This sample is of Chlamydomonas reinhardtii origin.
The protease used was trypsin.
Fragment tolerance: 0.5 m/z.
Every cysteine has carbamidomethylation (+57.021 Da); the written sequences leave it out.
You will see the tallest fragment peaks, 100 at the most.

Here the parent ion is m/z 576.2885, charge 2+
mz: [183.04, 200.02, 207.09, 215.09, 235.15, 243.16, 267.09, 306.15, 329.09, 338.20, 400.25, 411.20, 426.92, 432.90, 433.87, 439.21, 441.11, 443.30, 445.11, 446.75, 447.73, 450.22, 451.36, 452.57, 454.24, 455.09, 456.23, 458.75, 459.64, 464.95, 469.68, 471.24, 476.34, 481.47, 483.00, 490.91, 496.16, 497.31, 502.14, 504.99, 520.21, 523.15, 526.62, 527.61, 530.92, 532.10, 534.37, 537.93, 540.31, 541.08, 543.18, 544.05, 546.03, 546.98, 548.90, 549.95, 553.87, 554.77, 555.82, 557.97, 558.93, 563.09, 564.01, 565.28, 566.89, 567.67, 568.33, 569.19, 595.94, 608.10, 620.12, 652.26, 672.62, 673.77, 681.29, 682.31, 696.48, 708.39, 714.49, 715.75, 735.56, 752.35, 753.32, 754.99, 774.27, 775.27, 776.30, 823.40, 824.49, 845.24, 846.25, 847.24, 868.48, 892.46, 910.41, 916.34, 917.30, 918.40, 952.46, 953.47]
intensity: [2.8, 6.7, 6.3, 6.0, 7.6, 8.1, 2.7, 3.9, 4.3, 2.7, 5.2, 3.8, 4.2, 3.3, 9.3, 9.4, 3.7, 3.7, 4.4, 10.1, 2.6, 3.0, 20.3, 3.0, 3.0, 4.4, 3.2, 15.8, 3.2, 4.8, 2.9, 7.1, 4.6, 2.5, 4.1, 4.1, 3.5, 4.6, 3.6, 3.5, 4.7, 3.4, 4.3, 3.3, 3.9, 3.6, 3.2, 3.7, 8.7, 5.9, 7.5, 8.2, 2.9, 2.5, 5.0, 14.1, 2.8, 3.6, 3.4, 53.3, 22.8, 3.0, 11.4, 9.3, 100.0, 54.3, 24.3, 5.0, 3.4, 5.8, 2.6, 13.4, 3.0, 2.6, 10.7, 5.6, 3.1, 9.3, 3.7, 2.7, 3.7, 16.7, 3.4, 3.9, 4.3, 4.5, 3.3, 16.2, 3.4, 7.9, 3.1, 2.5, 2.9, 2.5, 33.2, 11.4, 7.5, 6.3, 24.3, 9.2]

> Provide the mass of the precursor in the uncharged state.
1150.562 Da, which is the difference m/z − 1.00728 multiplied by 2.

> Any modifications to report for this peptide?
Nope.

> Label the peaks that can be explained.
183.04 = b2-17 | 200.02 = b2 | 329.09 = b3 | 338.20 = y2 | 400.25 = b4 | 439.21 = y3 | 454.24 = b5-17 | 471.24 = b5 | 566.89 = p-18(2+) | 568.33 = y4 | 569.19 = y4 iso1 | 681.29 = y5 | 682.31 = y5 iso1 | 752.35 = y6 | 753.32 = y6 iso1 | 823.40 = y7 | 824.49 = y7 iso1 | 952.46 = y8 | 953.47 = y8 iso1

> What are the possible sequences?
{"AQEAALETYR": 0.99}

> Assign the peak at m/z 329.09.
That peak, m/z 329.09, is b3: the first 3 residues (AQE), charge 1+.

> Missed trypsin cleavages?
Zero missed sites.